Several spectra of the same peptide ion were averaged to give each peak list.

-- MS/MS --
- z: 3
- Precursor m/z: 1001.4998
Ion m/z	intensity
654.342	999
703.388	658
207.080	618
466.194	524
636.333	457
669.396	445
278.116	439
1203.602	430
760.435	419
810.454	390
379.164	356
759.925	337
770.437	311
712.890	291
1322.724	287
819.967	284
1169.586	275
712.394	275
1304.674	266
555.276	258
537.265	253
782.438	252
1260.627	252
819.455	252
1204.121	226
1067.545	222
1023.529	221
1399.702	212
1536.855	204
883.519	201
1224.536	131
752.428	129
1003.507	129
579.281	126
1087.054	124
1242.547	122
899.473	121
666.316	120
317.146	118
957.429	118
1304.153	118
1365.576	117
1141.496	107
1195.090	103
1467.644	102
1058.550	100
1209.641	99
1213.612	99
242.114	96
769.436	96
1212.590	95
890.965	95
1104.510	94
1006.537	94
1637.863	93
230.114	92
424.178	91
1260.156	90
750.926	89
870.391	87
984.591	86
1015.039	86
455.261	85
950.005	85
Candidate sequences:
#1 ESGPALVKPTQTLTLTC[Carbamidomethyl]TFSGFSLSTAGM, firm
Elemental formula: C131H212N32O44S2 | Explained intensity: 77%
Marked peaks:
  207.080 y2 +GM
  278.116 y3 +A
  379.164 y4 +T
  466.194 y5 +S
  579.281 y6 +L
  666.316 y7 +S
  870.391 y9 +GF
  957.429 y10 +S
  1104.510 y11 +F
  1365.576 y13 +C[Carbamidomethyl]T
  555.276 b6
  654.342 b7 +V
  782.438 b8 +K
  1209.641 b12
  1322.724 b13 +L
  712.394 b14++ +T
  1536.855 b15 +L
  819.455 b16++ +T
  899.473 b17++ +C[Carbamidomethyl]
  950.005 b18++ +T
  1023.529 b19++ +F
  1212.590 b23++
  424.178 b5-H2O
  537.265 b6-H2O
  636.333 b7-H2O
  703.388 b14-H2O++
  759.925 b15-H2O++
  810.454 b16-H2O++
  890.965 b17-NH3++
  1087.054 b21-NH3++
  1203.602 b23-H2O++
  1260.156 b24-H2O++
  1260.627 b24-NH3++
  1304.153 b25-NH3++
  230.114 TQ internal
  242.114 SGP internal
  317.146 STAG internal
  455.261 KPTQ internal
  712.890 b14++ iso1
  760.435 b15-H2O++ iso1
  819.967 b16++ iso1
  1204.121 b23-H2O++ iso1
  1304.674 b25-NH3++ iso1

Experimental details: Which fragmentation method? HCD.